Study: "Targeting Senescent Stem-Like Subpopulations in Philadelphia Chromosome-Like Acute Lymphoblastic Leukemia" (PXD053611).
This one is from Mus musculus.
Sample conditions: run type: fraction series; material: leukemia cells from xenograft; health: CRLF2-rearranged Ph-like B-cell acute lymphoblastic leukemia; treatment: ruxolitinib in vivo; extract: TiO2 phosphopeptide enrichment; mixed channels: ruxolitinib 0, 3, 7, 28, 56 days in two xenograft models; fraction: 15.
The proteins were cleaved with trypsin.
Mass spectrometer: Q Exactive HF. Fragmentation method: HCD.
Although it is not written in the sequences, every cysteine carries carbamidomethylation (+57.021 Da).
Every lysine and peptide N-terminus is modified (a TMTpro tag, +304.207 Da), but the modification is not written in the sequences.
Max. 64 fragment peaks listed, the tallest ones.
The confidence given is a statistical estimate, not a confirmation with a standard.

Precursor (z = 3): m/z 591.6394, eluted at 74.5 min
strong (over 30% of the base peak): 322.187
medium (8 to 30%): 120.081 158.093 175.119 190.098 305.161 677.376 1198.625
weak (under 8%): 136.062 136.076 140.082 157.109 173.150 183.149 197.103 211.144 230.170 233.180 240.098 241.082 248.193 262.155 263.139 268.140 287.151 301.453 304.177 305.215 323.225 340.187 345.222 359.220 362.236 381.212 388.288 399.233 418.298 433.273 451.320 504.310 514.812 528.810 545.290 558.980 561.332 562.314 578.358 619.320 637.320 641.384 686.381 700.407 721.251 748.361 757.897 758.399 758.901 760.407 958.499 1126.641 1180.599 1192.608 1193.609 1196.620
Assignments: 175.12: y1 +R, 322.19: y2 +F, 362.24: b1 +G, 433.27: b2 +A, 504.31: b3 +A, 561.33: b4 +G, 359.22: b5^2 +R, 528.81: b8^2 +PLE, 157.11: y1-H2O, 158.09: y1-NH3, 304.18: y2-H2O, 305.16: y2-NH3, 619.32: y5-H3PO4, 748.36: y6-H3PO4, 958.50: y8-H3PO4, 700.41: b5-NH3, 399.23: b6-NH3^2, 677.38: b11-H3PO4^2, 558.98: precursor-H3PO4^3, 183.15: int PL-CO, 211.14: int PL, 340.19: int PLE, 120.08: imm(F), 305.22: cleaved tag
Sequence: GAAGRPLELS[+79.9663]DFR, 99%
Elemental formula: C68[13C]7H123N20[15N]2O25P; Theoretical neutral mass: 1771.8943 Da; Backbone bonds with an ion: 8 of 12; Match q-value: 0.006; Order not shown by the fragments: P6-E8, L9-D11